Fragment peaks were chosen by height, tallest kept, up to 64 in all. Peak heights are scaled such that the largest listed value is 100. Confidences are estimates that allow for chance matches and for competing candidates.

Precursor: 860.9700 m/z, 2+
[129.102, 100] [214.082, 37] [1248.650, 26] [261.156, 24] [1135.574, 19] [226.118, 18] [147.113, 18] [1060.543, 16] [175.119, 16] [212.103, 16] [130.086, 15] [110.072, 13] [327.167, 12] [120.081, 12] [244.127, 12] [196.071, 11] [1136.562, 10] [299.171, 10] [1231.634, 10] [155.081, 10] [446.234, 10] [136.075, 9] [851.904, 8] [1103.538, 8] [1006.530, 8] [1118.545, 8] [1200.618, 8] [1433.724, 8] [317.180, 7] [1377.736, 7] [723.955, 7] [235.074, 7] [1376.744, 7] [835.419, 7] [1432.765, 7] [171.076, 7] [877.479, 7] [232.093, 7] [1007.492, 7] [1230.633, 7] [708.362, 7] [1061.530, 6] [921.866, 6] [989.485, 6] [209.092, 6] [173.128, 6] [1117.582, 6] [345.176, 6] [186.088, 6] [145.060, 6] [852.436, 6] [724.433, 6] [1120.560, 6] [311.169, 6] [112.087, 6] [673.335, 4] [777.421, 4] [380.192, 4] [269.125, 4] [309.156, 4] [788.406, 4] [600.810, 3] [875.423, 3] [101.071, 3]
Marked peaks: 147.113 -> y1, 261.156 -> y2, 877.479 -> y7, 1006.530 -> y8, 1135.574 -> y9, 1248.650 -> y10, 1376.744 -> y11, 145.060 -> b2, 232.093 -> b3, 345.176 -> b4, 1200.618 -> b11, 600.810 -> b11++, 129.102 -> y1-H2O, 130.086 -> y1-NH3, 244.127 -> y2-NH3, 1118.545 -> y9-NH3, 1230.633 -> y10-H2O, 1231.634 -> y10-NH3, 214.082 -> b3-H2O, 327.167 -> b4-H2O, 317.180 -> a4, 852.436 -> p-NH3++, 112.087 -> imm R-NH3, 120.081 -> imm F, 1377.736 -> y11 isotope
Rank 1: GSSLKIEERAEFLNK
Estimated confidence: fairly confident
Other possibilities: none close
Theoretical neutral mass: 1719.9155 Da | Share of listed intensity explained: 56% | Precursor neutral mass: 1719.925 Da | Residues whose order the peaks leave open: G1-S2, R9-E11, F12-L13

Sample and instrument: Source species: Homo sapiens. Sample conditions: material: primary fibroblasts; treatment: untreated control; extract: nuclear protein fraction; method: LC-MS/MS Q Exactive, data-dependent, label-free. The protein sample was treated with trypsin for digestion. Tandem mass spectra were obtained by HCD.